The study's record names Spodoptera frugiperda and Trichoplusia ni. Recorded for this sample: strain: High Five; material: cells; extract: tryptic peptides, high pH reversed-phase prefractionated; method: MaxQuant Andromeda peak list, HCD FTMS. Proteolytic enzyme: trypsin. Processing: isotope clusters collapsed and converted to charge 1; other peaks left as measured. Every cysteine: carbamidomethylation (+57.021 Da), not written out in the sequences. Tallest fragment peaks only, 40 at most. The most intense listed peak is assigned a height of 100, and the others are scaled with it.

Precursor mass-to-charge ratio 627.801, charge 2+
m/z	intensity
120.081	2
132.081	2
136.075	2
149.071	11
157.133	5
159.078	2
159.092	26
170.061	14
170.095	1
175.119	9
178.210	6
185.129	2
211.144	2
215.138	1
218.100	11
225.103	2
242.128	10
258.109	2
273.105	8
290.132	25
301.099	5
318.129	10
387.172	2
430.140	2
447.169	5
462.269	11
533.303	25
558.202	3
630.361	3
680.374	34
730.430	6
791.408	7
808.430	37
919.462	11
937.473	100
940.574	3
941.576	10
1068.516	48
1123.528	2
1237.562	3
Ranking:
* WMEQFASSLR [0.99]
PTMs: none
Organism: Trichoplusia ni
Precursor neutral mass: 1253.587 Da
Peak labels: [(937.473, "y8"), (1068.516, "y9"), (808.430, "y7"), (680.374, "y6"), (159.092, "imm W"), (533.303, "y5"), (290.132, "a2"), (919.462, "y8-H2O"), (462.269, "y4"), (318.129, "b2"), (175.119, "y1"), (791.408, "y7-NH3"), (447.169, "b3"), (558.202, "b4-NH3"), (120.081, "imm F"), (258.109, "internal-EQ")]